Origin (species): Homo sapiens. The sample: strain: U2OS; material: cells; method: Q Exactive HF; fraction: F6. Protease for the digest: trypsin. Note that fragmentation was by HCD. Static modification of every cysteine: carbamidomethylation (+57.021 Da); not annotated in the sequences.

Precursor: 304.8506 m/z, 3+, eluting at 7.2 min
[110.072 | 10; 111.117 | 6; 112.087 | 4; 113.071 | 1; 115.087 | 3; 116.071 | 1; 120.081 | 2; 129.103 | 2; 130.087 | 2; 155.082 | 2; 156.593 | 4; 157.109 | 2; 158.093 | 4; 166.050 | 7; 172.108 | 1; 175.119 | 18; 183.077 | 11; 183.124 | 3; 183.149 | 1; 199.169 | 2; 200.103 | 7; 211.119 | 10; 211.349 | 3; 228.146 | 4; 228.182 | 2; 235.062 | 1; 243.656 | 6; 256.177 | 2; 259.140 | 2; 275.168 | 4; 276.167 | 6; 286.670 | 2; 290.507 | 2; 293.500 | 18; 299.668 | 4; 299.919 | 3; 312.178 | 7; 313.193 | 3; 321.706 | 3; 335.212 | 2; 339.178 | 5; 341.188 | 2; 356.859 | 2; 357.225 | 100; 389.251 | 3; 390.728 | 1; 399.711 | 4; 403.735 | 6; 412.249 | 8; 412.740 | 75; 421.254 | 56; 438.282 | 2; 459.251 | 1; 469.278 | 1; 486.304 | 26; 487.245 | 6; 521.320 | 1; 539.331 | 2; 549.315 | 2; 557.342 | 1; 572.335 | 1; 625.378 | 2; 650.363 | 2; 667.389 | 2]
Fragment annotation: 357.225 = y6^2, 412.740 = y7-17^2, 421.254 = y7^2, 486.304 = y4, 175.119 = y1, 183.077 = b2-17, 412.249 = y7-18^2, 200.103 = b2, 243.656 = y4^2, 276.167 = y2, 112.087 = Imm-R-17, 158.093 = y1-17, 228.146 = int. AR, 389.251 = y3, 321.706 = y5^2, 313.193 = y5-17^2, 259.140 = y2-17, 625.378 = y5-17, 157.109 = y1-18, 438.282 = int. ARPL, 469.278 = y4-17, 172.108 = a2
What it could be: {"AQARPLTR": "99%"}
Modified residues: none; Source protein: Pleckstrin homology-like domain family B member 2 (PHLDB2, Q86SQ0)